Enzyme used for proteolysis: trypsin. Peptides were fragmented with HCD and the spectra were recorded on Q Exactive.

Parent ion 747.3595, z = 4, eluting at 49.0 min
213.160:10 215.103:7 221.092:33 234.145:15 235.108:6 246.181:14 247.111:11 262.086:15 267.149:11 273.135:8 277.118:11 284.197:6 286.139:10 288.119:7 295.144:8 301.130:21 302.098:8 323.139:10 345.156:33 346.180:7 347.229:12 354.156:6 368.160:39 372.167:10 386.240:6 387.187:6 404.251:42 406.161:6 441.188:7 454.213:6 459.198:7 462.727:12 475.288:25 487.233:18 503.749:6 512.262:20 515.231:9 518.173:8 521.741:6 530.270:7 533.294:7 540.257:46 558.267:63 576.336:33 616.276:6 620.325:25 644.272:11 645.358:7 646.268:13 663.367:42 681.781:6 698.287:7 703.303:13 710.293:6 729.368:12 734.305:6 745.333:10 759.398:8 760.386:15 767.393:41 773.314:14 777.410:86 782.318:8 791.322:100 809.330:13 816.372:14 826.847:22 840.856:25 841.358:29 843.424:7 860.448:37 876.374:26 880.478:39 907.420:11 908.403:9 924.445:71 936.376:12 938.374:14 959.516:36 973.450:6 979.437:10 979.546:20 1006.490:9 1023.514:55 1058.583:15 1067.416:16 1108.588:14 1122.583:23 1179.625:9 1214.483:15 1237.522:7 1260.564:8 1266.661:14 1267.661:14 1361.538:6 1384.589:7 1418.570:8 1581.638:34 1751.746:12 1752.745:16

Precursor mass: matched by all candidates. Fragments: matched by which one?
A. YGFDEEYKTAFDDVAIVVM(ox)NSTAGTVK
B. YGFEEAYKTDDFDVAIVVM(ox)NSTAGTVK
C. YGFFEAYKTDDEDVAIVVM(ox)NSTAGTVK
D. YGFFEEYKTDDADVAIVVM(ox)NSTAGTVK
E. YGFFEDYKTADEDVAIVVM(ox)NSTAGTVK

D, YGFFEEYKTDDADVAIVVM(ox)NSTAGTVK.

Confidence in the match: very strong
Peak assignments: {"int IV": 213.160, "int DV": 215.103, "b2": 221.092, "y2": 246.181, "int VM(ox)": 247.111, "int M(ox)N": 262.086, "int FF-CO": 267.149, "int FE": 277.118, "int VAI": 284.197, "int ADV": 286.139, "int FF": 295.144, "int DDA": 302.098, "int VVM(ox)": 346.180, "y3": 347.229, "b3": 368.160, "y4-H2O": 386.240, "y4": 404.251, "int FEE": 406.161, "y9-NH3^2+": 454.213, "y9^2+": 462.727, "y5": 475.288, "a4": 487.233, "y10-NH3^2+": 503.749, "y10^2+": 512.262, "b4": 515.231, "y6": 576.336, "a5": 616.276, "b5": 644.272, "y7-H2O": 645.358, "y7": 663.367, "b11^2+": 698.287, "y8-H2O": 759.398, "y8-NH3": 760.386, "b6": 773.314, "y8": 777.410, "b13-H2O^2+": 782.318, "b13^2+": 791.322, "b14^2+": 840.856, "b14^2+ isotope": 841.358, "y9-CH4SO": 860.448, "b15^2+": 876.374, "y9-NH3": 907.420, "y9": 924.445, "b7": 936.376, "y10-CH4SO": 959.516, "b17-H2O^2+": 973.450, "y10-NH3": 1006.490, "y10": 1023.514, "y11-CH4SO": 1058.583, "y11": 1122.583, "b13": 1581.638, "b15": 1751.746, "b15 isotope": 1752.745}